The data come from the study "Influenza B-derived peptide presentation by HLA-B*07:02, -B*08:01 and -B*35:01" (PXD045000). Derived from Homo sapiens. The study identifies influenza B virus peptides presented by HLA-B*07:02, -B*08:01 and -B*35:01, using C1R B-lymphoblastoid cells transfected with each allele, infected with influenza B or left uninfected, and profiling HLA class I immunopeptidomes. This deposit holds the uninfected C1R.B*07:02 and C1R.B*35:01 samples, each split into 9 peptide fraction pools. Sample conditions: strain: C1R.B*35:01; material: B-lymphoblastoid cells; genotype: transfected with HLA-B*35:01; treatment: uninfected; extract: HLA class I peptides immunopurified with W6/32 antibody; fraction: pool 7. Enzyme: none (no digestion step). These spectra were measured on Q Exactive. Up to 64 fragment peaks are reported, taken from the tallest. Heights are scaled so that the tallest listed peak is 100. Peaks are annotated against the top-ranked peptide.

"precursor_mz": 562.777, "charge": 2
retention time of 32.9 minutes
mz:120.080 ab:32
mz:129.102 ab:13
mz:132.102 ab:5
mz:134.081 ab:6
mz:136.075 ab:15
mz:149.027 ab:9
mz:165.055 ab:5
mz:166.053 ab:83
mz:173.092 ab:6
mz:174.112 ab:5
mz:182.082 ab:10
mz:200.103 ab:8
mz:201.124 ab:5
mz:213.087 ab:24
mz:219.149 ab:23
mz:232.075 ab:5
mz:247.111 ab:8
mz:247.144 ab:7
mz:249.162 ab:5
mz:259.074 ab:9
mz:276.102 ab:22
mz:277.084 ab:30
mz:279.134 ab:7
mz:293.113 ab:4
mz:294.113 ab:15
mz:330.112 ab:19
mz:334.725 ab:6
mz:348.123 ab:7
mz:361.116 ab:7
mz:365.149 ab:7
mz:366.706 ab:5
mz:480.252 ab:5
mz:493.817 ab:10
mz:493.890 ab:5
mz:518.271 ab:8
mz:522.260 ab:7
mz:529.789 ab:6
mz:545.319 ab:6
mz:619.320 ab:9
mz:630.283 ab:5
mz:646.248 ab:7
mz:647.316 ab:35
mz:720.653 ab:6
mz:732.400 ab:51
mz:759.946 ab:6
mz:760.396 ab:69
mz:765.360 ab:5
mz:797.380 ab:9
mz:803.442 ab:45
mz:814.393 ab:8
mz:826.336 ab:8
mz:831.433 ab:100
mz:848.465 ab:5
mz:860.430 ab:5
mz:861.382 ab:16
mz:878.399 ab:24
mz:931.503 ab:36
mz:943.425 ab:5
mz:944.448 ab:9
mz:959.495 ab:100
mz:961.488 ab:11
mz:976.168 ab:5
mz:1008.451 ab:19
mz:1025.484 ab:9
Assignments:
y1	166.053
y2	294.113
y3	365.149
y7	878.399
y8	1025.484
b2	247.144
b4	518.271
b5	647.316
b6	760.396
b7	831.433
b8	959.495
b8++	480.252
y2-H2O	276.102
y2-NH3	277.084
y3-NH3	348.123
y7-NH3	861.382
y8-NH3	1008.451
b5-NH3	630.283
a2	219.149
a5	619.320
a6	732.400
a7	803.442
a8	931.503
int. AQ	200.103
F immonium	120.080
Peptide: VFDREIAQM(ox) (confident, 99%)
Intensity explained: 72%; Bond coverage: 7 of 8; Protein's organism: Homo sapiens; Residues whose order the peaks leave open: D3-R4